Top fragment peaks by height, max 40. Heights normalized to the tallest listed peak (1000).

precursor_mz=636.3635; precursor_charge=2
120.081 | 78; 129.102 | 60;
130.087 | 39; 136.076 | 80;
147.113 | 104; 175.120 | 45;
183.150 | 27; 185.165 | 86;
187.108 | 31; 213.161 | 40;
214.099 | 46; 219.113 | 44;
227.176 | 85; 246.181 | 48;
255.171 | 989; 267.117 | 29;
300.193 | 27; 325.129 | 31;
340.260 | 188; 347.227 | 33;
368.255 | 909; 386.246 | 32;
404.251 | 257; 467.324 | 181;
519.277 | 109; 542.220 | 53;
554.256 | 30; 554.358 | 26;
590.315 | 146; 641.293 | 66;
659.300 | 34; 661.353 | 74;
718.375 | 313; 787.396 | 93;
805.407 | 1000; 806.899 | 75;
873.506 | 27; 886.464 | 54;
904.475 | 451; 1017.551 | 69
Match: (fo)-ILLVSGAADGTVK
Assignment confidence: 90%
Other contenders: none
Formula: C56H98N14O19 | Calculated monoisotopic mass: 1270.7133 Da | Mass error: -0.6 ppm | Share of listed intensity explained: 89% | Bonds covered: 11 of 12 | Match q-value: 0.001 | Protein match: PRO11 (pro11, A0A8S8ZGG8) | Residues: 571-583 | Observed mass: 1270.712 Da | Order taken from the database: I1-L2
Ions assigned:
- 129.102: y1-H2O
- 130.087: y1-NH3
- 147.113: y1
- 185.165: LV-CO internal
- 187.108: VS internal
- 213.161: LV internal
- 227.176: a2
- 246.181: y2
- 255.171: b2
- 300.193: LVS internal
- 340.260: a3
- 347.227: y3
- 368.255: b3
- 404.251: y4
- 467.324: b4
- 519.277: y5
- 554.358: b5
- 590.315: y6
- 661.353: y7
- 718.375: y8
- 787.396: y9-H2O
- 805.407: y9
- 886.464: y10-H2O
- 904.475: y10
- 1017.551: y11

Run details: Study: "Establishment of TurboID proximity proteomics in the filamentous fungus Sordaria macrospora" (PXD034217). Sample origin: Sordaria macrospora. Recorded for this sample: material: mycelium; medium: Sordaria Westergaard's medium with 50 nM biotin and 40 mg/L arginine; time: 4 days growth; treatment: biotin boost 10 µM, 30 min; extract: biotin affinity purification (Strep-Tactin). The protease here was trypsin. MS/MS acquired on Q Exactive HF. Peaks come from MaxQuant's processed lists, in which most multiply charged fragments are given as 1+.